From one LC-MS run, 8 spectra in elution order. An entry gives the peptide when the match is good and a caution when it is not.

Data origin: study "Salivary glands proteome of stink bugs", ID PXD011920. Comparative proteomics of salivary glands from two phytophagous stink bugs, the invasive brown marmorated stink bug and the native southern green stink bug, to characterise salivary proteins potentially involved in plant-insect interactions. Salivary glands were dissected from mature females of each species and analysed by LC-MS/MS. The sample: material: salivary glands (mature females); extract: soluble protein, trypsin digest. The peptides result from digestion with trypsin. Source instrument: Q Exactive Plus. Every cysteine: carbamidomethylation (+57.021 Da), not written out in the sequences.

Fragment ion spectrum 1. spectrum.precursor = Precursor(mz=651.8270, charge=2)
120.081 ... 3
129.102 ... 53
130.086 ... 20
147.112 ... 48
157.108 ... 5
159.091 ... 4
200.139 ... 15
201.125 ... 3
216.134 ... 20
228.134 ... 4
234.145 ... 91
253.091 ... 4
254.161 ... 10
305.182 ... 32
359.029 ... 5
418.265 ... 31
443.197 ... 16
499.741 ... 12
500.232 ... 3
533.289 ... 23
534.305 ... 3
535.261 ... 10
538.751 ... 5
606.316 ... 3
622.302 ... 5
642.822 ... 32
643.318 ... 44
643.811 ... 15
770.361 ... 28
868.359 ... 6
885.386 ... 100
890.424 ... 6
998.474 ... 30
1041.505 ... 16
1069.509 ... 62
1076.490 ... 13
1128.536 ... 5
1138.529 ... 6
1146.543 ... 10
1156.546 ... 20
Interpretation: unassigned

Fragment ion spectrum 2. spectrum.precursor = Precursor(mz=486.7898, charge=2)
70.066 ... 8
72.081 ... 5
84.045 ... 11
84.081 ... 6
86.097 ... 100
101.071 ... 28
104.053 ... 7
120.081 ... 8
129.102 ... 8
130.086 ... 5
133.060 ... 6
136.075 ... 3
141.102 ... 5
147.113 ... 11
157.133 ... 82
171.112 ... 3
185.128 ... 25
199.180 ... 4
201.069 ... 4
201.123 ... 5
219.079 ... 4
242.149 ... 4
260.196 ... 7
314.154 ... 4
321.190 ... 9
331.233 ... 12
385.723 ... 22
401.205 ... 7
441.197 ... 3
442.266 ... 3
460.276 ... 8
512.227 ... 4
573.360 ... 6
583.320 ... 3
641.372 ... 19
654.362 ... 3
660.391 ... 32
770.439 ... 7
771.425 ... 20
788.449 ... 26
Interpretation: ALQSLEALK [almost certain, 99%]
Elemental formula: C43H77N11O14; Intensity explained: 81%; Bond coverage: 7 of 8; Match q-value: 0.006
Peak identities: immonium L/I = 86.097; a2 = 157.133; y6 = 660.391; immonium Q = 101.071; y7 = 788.449; b2 = 185.128; y7-H2O++ = 385.723; y7-NH3 = 771.425; y3 = 331.233; y1 = 147.113; immonium E-H2O = 84.045; y4 = 460.276; y1-H2O = 129.102; y2 = 260.196; internal SLEA = 401.205; y7-H2O = 770.439; immonium K-NH3 = 84.081; y5 = 573.360; y1-NH3 = 130.086; internal SL = 201.123; internal LQ = 242.149; y4-H2O = 442.266

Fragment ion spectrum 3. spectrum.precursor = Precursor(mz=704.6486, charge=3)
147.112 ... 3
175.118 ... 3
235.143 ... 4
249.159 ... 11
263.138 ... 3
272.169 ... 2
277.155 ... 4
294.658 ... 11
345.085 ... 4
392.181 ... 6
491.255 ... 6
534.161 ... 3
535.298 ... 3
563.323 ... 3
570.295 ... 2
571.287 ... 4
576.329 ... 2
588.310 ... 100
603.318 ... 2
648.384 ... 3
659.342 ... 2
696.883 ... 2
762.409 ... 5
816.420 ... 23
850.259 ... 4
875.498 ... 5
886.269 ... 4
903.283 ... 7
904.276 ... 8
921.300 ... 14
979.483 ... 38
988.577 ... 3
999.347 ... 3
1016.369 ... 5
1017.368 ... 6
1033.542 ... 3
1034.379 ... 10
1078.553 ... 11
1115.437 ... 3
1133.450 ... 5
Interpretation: no peptide assigned

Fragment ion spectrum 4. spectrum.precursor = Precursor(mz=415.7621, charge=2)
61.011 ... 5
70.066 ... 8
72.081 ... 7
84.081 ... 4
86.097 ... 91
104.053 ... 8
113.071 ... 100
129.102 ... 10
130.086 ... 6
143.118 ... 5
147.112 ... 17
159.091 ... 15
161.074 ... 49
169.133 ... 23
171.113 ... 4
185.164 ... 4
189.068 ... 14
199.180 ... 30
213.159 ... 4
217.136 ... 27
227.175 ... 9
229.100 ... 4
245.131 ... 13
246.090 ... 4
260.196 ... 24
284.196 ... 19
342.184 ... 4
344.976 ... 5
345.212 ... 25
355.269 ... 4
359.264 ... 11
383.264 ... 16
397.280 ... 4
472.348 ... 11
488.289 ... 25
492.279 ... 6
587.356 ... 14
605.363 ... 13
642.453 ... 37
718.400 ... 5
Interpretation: GMGILVLK [highly likely, 90%]
Elemental formula: C38H71N9O9S; Intensity explained: 56%; Bond coverage: 6 of 7; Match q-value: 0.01
Peak identities: immonium L/I = 86.097; a2 = 161.074; y6 = 642.453; internal IL-CO = 199.180; y2 = 260.196; internal GIL = 284.196; y1 = 147.112; internal GILV = 383.264; b2 = 189.068; y3 = 359.264; y4 = 472.348; y1-H2O = 129.102; internal IL = 227.175; immonium M = 104.053; immonium V = 72.081; y1-NH3 = 130.086; internal GI-CO = 143.118; immonium K-NH3 = 84.081; b3 = 246.090; internal GI = 171.113; internal LV = 213.159; internal LV-CO = 185.164

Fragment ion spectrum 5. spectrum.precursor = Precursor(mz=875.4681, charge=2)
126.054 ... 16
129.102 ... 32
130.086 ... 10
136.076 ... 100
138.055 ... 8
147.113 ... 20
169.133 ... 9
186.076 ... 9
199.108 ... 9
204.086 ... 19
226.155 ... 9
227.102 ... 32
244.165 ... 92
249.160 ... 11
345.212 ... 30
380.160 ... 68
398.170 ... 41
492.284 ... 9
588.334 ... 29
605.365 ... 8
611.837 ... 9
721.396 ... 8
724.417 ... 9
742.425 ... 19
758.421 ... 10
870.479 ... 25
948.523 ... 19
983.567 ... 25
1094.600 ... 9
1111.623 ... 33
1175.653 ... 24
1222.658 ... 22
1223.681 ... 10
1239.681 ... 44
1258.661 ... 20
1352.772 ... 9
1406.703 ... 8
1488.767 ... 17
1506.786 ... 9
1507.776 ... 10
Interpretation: unassigned

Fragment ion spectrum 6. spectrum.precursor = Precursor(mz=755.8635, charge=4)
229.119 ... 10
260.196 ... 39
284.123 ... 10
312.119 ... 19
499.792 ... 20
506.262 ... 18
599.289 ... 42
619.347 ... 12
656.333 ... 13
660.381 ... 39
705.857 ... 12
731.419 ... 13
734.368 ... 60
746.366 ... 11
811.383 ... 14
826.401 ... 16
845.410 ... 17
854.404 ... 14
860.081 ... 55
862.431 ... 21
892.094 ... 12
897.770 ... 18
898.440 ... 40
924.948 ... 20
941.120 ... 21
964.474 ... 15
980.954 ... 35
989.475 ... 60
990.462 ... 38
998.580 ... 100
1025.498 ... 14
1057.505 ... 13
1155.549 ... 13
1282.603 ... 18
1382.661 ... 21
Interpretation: EAEITTLREEMAHQVQEYQDLMDIK [almost certain, 99%]
Elemental formula: C128H206N34O46S2; Intensity explained: 54%; Bond coverage: 13 of 24; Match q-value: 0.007
Peak identities: y16++ = 989.475; y6 = 734.368; y21+++ = 860.081; y2 = 260.196; y16-NH3++ = 980.954; y7 = 862.431; y15++ = 924.948; b3-H2O = 312.119; y4 = 506.262; y22+++ = 897.770; y10 = 1282.603; y7-NH3 = 845.410; y20+++ = 826.401; y24+++ = 964.474; b14-H2O++ = 811.383; y8 = 1025.498; b10-NH3 = 1155.549; y5 = 619.347; y12-H2O++ = 746.366; internal DL = 229.119

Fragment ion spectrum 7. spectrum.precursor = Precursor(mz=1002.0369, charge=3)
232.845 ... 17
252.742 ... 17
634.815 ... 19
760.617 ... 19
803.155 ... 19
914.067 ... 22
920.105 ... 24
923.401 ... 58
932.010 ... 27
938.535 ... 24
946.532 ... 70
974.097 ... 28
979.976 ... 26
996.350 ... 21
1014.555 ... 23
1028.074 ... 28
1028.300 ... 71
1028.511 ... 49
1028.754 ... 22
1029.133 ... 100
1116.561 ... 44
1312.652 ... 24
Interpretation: unknown

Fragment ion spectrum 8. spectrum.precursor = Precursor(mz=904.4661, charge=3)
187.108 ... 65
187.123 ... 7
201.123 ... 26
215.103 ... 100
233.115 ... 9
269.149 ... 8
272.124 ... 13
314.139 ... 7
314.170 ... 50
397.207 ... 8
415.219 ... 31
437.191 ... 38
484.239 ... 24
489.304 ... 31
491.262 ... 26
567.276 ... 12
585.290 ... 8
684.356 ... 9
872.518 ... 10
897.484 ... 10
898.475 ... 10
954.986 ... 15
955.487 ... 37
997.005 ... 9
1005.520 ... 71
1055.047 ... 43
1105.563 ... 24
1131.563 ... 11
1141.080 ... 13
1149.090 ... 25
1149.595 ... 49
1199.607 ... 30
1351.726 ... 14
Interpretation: unknown